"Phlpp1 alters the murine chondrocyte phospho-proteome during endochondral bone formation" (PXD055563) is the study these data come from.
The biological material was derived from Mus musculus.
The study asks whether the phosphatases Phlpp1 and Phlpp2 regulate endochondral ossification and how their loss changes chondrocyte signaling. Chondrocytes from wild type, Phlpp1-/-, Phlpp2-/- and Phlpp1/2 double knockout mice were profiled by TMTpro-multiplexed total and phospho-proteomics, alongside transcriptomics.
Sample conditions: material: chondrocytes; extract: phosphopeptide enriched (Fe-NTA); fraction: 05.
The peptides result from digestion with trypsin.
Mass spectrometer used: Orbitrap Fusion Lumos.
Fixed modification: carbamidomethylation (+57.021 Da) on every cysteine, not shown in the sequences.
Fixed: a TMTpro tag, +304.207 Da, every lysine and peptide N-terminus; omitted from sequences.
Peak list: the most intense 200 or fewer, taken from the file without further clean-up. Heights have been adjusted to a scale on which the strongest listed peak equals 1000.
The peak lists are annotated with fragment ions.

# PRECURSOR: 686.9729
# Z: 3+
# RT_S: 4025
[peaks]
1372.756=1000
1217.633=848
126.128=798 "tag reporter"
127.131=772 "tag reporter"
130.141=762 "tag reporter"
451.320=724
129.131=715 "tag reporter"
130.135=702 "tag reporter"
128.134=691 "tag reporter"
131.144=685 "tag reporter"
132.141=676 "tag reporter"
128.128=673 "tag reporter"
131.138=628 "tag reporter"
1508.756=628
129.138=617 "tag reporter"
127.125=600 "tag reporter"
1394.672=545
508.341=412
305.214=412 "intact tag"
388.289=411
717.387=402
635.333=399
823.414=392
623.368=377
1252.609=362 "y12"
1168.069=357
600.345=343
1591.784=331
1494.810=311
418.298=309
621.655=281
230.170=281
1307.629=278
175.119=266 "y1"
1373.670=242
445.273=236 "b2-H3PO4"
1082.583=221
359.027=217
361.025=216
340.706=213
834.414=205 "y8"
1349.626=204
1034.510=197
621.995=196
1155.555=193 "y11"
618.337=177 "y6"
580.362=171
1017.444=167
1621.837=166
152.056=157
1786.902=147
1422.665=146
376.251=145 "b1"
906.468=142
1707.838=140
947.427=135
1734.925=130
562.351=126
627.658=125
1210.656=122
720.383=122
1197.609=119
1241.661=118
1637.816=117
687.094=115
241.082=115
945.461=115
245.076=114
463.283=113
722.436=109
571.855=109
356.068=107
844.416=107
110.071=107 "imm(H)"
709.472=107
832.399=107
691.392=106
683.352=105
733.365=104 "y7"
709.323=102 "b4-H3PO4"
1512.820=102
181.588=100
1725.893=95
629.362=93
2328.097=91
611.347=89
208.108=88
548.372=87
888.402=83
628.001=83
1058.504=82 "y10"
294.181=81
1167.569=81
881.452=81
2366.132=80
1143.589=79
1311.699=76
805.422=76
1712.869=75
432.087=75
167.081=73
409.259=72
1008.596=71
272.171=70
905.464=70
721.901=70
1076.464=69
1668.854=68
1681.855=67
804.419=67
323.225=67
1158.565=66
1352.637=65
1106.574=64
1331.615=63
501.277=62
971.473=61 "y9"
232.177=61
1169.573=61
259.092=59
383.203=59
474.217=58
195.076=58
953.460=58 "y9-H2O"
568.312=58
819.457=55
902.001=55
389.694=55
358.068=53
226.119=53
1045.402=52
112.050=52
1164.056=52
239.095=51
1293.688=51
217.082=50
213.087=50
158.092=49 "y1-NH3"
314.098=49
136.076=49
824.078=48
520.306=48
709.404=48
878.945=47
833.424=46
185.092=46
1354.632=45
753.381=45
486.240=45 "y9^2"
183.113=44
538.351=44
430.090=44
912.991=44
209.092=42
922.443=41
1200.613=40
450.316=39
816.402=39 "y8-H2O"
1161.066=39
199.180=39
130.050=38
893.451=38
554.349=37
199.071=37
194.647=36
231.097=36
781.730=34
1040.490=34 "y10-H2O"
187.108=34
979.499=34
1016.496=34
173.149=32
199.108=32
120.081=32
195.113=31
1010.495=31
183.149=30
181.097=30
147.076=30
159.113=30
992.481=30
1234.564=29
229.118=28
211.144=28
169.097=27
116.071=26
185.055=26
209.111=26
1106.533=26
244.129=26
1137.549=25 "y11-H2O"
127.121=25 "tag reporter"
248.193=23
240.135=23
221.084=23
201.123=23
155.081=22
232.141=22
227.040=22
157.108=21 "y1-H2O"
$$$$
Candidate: AS(ph)PS(ph)PPSHTDGAMLAR, highly likely, 90%
Backbone bonds with an ion: 9 of 15
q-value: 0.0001
Taxon: Mus musculus
Neutral mass: 2057.897 Da
Order not fixed by the main ion series: S2-S4, G11-A15